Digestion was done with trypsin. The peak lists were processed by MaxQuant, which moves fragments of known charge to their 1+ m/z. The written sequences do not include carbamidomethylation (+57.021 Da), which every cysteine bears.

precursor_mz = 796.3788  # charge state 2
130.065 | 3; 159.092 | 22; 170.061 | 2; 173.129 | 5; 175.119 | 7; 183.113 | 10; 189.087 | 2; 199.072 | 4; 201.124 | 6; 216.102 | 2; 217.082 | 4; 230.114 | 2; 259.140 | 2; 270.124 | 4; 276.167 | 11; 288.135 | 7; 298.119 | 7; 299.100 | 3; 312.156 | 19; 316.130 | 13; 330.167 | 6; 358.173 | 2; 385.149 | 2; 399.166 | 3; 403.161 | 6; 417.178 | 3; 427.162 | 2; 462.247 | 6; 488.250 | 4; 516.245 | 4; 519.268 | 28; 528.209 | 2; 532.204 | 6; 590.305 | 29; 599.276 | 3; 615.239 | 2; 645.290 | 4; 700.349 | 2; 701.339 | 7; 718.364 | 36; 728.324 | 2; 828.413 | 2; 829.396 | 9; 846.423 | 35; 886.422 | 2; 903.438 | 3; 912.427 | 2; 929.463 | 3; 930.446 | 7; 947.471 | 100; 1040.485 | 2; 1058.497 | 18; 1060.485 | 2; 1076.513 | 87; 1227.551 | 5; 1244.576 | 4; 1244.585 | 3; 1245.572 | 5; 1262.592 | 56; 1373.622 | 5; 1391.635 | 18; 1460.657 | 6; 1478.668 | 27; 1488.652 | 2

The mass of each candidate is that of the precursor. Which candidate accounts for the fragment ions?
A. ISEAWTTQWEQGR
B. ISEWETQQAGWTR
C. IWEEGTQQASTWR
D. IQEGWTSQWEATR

Choice B (ISEWETQQAGWTR).

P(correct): 99%
Assignments:
| m/z | ion |
|---|---|
| 159.092 | imm(W) |
| 173.129 | a2 |
| 175.119 | y1 |
| 183.113 | b2-H2O |
| 189.087 | SE-CO internal |
| 199.072 | SE-H2O internal |
| 201.124 | b2 |
| 217.082 | SE internal |
| 230.114 | TQ internal |
| 259.140 | y2-NH3 |
| 270.124 | WT-H2O internal |
| 276.167 | y2 |
| 288.135 | WT internal |
| 298.119 | EW-H2O internal |
| 312.156 | b3-H2O |
| 316.130 | EW internal |
| 330.167 | b3 |
| 358.173 | TQQ internal |
| 385.149 | SEW-H2O internal |
| 399.166 | WET-H2O internal |
| 403.161 | SEW internal |
| 417.178 | WET internal |
| 462.247 | y3 |
| 488.250 | a4 |
| 516.245 | b4 |
| 519.268 | y4 |
| 532.204 | SEWE internal |
| 590.305 | y5 |
| 645.290 | b5 |
| 700.349 | y6-H2O |
| 701.339 | y6-NH3 |
| 718.364 | y6 |
| 728.324 | b6-H2O |
| 828.413 | y7-H2O |
| 829.396 | y7-NH3 |
| 846.423 | y7 |
| 929.463 | y8-H2O |
| 930.446 | y8-NH3 |
| 947.471 | y8 |
| 1058.497 | y9-H2O |
| 1076.513 | y9 |
| 1244.585 | y10-H2O |
| 1245.572 | y10-NH3 |
| 1262.592 | y10 |
| 1373.622 | y11-H2O |
| 1391.635 | y11 |
| 1460.657 | y12-H2O |
| 1478.668 | y12 |